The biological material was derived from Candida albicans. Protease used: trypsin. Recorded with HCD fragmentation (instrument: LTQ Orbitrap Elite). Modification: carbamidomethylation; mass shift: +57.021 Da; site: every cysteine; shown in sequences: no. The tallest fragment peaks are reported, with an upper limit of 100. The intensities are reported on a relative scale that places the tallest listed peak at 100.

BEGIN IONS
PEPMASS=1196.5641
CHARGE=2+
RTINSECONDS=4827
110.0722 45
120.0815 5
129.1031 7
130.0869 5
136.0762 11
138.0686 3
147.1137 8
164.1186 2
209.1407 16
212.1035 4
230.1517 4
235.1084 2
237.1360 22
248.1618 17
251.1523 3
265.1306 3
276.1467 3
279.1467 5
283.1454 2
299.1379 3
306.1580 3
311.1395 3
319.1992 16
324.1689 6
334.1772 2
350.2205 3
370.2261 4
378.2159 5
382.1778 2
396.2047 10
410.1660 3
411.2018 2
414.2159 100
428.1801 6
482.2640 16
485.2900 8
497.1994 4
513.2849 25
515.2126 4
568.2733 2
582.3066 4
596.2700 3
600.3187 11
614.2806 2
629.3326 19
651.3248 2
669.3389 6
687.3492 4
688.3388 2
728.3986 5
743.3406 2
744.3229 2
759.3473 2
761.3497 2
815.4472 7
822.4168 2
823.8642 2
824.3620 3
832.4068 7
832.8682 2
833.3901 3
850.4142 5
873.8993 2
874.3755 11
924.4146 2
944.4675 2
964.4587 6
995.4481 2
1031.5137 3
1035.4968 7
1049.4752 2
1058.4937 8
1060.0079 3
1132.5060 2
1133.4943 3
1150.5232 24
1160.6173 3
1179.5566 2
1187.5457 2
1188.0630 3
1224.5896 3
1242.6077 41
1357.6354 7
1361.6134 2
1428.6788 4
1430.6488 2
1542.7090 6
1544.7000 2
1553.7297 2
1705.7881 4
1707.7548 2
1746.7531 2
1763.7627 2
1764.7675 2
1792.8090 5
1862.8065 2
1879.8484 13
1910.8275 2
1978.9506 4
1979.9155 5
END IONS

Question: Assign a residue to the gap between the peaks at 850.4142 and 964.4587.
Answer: They sit 114.0445 apart, and that matches asparagine (N) (residue mass 114.0429).

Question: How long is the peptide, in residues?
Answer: Peptide length = 21 residues.

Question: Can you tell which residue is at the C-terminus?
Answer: K (lysine).

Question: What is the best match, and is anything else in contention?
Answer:
1. YIHVSSYNADPNSESVFYATK (near certain)

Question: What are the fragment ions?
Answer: [(110.0722, "imm. H"), (120.0815, "imm. F"), (129.1031, "y1-H2O"), (130.0869, "y1-NH3"), (136.0762, "imm. Y"), (147.1137, "y1"), (209.1407, "internal HV-CO"), (212.1035, "internal PN"), (230.1517, "y2-H2O"), (235.1084, "internal YA"), (237.1360, "internal HV"), (248.1618, "y2"), (251.1523, "internal IH"), (283.1454, "internal FY-CO"), (299.1379, "internal PNS"), (306.1580, "internal HVS-H2O"), (311.1395, "internal FY"), (319.1992, "y3"), (324.1689, "internal HVS"), (334.1772, "internal SVF"), (350.2205, "internal IHV"), (382.1778, "internal FYA"), (396.2047, "b3-H2O"), (411.2018, "internal HVSS"), (414.2159, "b3"), (428.1801, "internal PNSE"), (482.2640, "y4"), (485.2900, "a4"), (513.2849, "b4"), (515.2126, "internal PNSES"), (582.3066, "b5-H2O"), (600.3187, "b5"), (614.2806, "internal PNSESV"), (629.3326, "y5"), (669.3389, "b6-H2O"), (687.3492, "b6"), (728.3986, "y6"), (822.4168, "a7"), (823.8642, "b15-H2O^2+"), (824.3620, "b15-NH3^2+"), (832.4068, "b7-H2O"), (832.8682, "b15^2+"), (850.4142, "b7"), (964.4587, "b8"), (1031.5137, "y9"), (1035.4968, "b9"), (1058.4937, "y19^2+"), (1132.5060, "b10-H2O"), (1133.4943, "b10-NH3"), (1150.5232, "b10"), (1224.5896, "y11-H2O"), (1242.6077, "y11"), (1357.6354, "y12"), (1361.6134, "b12"), (1428.6788, "y13"), (1430.6488, "b13-H2O"), (1542.7090, "y14"), (1705.7881, "y15"), (1792.8090, "y16"), (1862.8065, "y17-NH3"), (1879.8484, "y17")]

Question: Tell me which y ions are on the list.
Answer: y1, y2, y3, y4, y5, y6, y9, y11, y12, y13, y14, y15, y16, y17 and y19.

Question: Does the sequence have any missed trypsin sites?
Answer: Missed cleavages: none.